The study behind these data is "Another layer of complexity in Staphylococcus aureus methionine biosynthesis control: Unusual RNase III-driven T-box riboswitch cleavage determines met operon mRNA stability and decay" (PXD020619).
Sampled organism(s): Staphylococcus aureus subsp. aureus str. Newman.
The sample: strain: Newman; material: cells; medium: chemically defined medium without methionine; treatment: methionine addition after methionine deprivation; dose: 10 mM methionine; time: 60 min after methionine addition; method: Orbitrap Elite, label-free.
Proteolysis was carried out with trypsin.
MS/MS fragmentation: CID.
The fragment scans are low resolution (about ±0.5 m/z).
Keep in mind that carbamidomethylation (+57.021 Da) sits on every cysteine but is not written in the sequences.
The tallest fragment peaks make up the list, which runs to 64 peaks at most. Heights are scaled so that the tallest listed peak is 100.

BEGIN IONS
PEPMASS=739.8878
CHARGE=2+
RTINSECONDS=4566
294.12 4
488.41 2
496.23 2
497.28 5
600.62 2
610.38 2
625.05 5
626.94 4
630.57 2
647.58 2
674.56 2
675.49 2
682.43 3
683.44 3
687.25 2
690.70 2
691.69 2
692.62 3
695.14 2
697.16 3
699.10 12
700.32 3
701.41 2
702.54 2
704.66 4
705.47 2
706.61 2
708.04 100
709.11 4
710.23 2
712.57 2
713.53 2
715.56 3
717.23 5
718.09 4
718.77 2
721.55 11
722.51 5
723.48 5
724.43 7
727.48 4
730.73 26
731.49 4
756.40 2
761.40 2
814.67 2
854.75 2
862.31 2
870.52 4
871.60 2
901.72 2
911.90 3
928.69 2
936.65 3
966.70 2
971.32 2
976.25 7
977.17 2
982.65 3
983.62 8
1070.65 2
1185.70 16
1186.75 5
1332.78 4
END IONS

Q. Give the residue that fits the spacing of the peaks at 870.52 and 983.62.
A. Taking the difference yields 113.10, in agreement with leucine or isoleucine (L/I), residue mass 113.08.

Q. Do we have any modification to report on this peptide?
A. Yes, the peptide bears oxidation on M11.

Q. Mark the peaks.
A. {"y2": 294.12, "y4": 496.23, "b4": 497.28, "b5": 610.38, "b6": 723.48, "precursor-18^2": 730.73, "b7": 870.52, "b7 isotope": 871.60, "y8": 982.65, "b8": 983.62, "b9": 1070.65, "b10": 1185.70, "b10 isotope": 1186.75, "b11": 1332.78}

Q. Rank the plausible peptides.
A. {"RPQDLIFLSDM[+15.9949]K": 0.99}

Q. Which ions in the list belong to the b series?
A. b4, b5, b6, b7, b8, b9, b10 and b11.

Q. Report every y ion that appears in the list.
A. y2, y4 and y8.